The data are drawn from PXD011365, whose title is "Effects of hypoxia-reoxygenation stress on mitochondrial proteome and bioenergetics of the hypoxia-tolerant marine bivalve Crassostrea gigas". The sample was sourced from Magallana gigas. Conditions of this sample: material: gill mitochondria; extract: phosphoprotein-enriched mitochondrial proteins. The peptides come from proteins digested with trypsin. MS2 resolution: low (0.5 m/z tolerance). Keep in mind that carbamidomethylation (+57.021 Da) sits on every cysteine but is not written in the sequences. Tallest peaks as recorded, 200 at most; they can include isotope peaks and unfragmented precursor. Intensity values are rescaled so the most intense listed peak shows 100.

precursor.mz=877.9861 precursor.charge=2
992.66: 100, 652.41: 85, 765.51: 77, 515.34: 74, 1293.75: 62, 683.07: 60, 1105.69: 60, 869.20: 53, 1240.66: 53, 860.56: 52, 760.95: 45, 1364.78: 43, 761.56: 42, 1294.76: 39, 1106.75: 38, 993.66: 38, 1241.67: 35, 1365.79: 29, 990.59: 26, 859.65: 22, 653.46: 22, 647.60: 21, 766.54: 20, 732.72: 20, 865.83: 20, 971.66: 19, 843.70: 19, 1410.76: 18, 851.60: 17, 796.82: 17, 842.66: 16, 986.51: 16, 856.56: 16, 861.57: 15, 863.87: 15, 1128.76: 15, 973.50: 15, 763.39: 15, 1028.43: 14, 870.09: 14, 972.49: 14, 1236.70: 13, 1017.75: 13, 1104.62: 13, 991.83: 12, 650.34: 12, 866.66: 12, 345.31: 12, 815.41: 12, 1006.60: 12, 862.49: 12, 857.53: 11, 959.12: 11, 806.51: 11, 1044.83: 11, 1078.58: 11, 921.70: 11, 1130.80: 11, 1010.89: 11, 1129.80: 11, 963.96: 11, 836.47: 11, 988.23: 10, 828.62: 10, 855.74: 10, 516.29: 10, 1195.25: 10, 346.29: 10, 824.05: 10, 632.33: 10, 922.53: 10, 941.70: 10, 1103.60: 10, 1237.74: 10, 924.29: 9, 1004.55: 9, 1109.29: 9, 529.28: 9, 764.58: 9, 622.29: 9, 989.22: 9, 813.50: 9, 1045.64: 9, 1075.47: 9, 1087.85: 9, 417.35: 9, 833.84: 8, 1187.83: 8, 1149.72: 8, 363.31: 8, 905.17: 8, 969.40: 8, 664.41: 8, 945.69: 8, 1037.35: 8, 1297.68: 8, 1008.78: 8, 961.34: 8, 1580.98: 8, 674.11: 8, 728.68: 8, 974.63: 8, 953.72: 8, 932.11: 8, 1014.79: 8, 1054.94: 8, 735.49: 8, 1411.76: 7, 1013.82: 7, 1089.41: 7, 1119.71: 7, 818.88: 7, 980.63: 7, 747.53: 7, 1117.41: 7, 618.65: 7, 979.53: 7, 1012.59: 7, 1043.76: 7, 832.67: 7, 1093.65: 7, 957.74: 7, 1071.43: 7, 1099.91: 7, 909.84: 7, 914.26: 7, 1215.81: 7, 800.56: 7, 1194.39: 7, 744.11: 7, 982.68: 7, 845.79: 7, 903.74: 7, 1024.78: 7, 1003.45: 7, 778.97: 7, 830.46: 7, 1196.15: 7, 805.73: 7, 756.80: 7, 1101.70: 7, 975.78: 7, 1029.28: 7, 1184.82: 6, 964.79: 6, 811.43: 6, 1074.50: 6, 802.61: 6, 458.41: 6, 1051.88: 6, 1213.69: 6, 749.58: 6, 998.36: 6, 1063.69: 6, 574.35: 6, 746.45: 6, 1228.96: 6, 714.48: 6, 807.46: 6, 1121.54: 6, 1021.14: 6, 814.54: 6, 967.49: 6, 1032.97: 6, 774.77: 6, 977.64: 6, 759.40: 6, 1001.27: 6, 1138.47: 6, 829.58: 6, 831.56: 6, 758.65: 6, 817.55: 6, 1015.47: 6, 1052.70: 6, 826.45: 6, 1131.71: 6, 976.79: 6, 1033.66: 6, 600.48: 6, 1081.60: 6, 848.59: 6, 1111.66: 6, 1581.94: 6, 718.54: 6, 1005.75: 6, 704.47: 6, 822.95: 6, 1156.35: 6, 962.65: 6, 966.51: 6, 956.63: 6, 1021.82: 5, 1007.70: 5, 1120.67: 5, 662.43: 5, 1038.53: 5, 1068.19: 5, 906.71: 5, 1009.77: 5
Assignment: YAGVAGMINILHGLGLR, 99%
Chemical formula: C79H131N23O20S | Calculated mass: 1753.9661 Da | Matched intensity: 44% | Bonds covered: 11 of 16 | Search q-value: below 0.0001 | Precursor neutral mass: 1753.958 Da | Order taken from the database: Y1-A2, G3-V4, N9-I10, G15-R17
Peak labels: 345.31 y3 | 458.41 y4 | 515.34 y5 | 652.41 y6 | 765.51 y7 | 992.66 y9 | 1105.69 y10 | 1236.70 y11 | 1293.75 y12 | 647.60 y12 2+ | 1364.78 y13 | 683.07 y13 2+ | 760.95 y15 2+ | 650.34 b7 | 763.39 b8 | 990.59 b10 | 1103.60 b11 | 1240.66 b12 | 1297.68 b13 | 1410.76 b14 | 632.33 b7-H2O | 973.50 b10-NH3 | 363.31 a4 | 622.29 a7 | 869.20 precursor-H2O 2+ | 516.29 y5 iso1 | 653.46 y6 iso1 | 764.58 b8 iso1 | 766.54 y7 iso1 | 993.66 y9 iso1 | 1106.75 y10 iso1 | 1237.74 y11 iso1 | 1241.67 b12 iso1 | 1294.76 y12 iso1 | 1365.79 y13 iso1 | 1411.76 b14 iso1